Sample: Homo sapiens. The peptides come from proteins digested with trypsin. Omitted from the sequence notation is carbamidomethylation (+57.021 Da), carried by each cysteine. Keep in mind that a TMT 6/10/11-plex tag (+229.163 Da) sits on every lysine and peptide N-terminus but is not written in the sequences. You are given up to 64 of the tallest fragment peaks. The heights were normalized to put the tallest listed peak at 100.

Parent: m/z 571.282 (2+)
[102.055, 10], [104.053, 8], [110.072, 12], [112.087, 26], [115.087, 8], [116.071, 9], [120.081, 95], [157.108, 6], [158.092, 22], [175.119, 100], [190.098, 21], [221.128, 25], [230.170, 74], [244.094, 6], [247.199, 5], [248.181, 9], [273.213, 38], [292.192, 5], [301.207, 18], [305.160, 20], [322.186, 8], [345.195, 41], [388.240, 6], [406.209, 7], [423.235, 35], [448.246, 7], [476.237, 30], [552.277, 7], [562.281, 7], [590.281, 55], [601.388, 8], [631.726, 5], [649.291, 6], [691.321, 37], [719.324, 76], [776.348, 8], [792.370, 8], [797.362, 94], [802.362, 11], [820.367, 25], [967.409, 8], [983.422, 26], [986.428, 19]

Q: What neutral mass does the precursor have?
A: M = (m/z − 1.00728) × 2 = 1140.549 Da.

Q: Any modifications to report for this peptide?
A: Modifications to report: none.

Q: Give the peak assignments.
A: 175.119 -> y1+ +R; 322.186 -> y2+ +F; 423.235 -> y3+ +T; 552.277 -> y4+ +E; 797.362 -> y6+ +MN; 345.195 -> b1+ +D; 476.237 -> b2+ +M; 590.281 -> b3+ +N; 719.324 -> b4+ +E; 820.367 -> b5+ +T; 157.108 -> y1-H2O+; 158.092 -> y1-NH3+; 305.160 -> y2-NH3+; 406.209 -> y3-NH3+; 649.291 -> y5-NH3+; 802.362 -> b5-H2O+; 448.246 -> a2+; 792.370 -> a5+; 244.094 -> internal NE; 102.055 -> immonium E; 104.053 -> immonium M; 112.087 -> immonium R-NH3; 120.081 -> immonium F; 230.170 -> tag ion

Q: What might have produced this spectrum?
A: DMNETFR 0.98

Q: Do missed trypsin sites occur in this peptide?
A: No.